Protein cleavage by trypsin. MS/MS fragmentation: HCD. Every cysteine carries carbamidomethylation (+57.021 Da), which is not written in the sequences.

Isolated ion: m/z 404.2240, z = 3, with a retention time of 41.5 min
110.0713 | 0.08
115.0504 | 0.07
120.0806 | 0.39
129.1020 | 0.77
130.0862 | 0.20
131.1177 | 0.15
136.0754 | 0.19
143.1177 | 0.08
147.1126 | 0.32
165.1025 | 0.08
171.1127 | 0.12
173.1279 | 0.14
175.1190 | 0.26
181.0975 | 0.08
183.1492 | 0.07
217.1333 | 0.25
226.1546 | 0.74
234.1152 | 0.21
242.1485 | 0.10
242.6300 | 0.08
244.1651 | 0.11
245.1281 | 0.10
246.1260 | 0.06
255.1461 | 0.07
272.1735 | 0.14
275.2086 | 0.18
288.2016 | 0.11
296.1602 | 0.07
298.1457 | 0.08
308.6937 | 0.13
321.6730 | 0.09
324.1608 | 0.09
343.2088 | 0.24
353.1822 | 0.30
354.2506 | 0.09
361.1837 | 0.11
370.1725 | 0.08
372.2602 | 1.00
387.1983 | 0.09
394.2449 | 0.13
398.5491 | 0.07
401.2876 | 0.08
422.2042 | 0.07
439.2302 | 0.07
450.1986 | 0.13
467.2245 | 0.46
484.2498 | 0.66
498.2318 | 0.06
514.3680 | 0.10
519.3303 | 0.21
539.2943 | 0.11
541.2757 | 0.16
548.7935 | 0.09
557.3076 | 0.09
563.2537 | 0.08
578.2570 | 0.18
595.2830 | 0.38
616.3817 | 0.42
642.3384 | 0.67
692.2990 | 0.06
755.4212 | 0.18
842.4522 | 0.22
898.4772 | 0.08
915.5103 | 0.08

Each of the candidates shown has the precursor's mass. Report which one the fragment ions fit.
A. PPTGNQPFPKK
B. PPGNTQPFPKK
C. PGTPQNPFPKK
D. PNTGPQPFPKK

(A)
Count of matched b and y ions: 12 for A, 9 for B, 9 for C and 10 for D.

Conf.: almost certain
Assigned peaks: {"120.08": "immonium F", "129.10": "y1-H2O", "130.09": "y1-NH3", "147.11": "y1", "275.21": "y2", "296.16": "b3", "308.69": "y5^2", "353.18": "b4", "354.25": "y3-H2O", "370.17": "int PTGN", "372.26": "y3", "398.55": "parent-NH3^3", "439.23": "a5", "450.20": "b5-NH3", "467.22": "b5", "498.23": "int PTGNQ", "519.33": "y4", "548.79": "y10-NH3^2", "557.31": "y10^2", "578.26": "b6-NH3", "595.28": "b6", "616.38": "y5", "898.48": "y8-NH3", "915.51": "y8"}